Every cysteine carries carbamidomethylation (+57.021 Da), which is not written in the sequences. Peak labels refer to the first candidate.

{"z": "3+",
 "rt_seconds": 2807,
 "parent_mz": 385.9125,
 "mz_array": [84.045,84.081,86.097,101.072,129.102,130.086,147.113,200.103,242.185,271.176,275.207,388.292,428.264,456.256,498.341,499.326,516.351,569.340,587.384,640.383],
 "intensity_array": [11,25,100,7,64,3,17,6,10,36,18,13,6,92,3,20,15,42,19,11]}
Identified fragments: y1 (147.113) | y2 (275.207) | y3 (388.292) | y4 (516.351) | y5 (587.384) | b4 (456.256) | b5 (569.340) | b6 (640.383) | y1-H2O (129.102) | y1-NH3 (130.086) | y4-H2O (498.341) | y4-NH3 (499.326) | a4 (428.264) | int. AQ (200.103) | int. LK (242.185) | imm. E-H2O (84.045) | imm. K-NH3 (84.081) | imm. L/I (86.097) | imm. Q (101.072)
Proposed sequence: LRGEIAQLKK
Est. probability: 0.99
Not ruled out: n/a
Modifications: none
Molecular formula: C51H94N16O14
Monoisotopic mass: 1154.7135 Da
Error: +1.8 ppm
Share of listed intensity explained: 93%
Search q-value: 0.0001
Precursor neutral mass: 1154.716 Da
Order taken from the database: L1-E4

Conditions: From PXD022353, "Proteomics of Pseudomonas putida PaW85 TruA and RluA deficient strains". Source organism: Pseudomonas putida KT2440. The proteins had been digested by trypsin. Source instrument: LTQ Orbitrap XL.